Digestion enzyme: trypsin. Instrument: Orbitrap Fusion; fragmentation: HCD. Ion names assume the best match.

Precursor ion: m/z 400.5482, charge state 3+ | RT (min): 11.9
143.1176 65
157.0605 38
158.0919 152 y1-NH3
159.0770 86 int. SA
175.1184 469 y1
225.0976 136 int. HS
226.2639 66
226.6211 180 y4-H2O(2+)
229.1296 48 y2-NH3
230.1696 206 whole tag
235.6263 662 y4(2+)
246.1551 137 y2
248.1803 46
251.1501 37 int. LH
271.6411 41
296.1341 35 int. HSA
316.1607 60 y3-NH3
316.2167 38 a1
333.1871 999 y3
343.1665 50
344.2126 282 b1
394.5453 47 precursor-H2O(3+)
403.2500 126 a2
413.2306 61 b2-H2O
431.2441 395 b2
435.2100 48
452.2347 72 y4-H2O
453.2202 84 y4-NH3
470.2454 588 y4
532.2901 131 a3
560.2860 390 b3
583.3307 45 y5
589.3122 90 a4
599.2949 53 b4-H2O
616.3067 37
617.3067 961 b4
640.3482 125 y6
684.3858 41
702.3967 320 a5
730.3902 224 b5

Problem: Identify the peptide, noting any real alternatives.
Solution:
1. (+229.16)-NSEGLHSAR: 99%

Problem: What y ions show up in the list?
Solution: y1, y2, y3, y4, y5 and y6.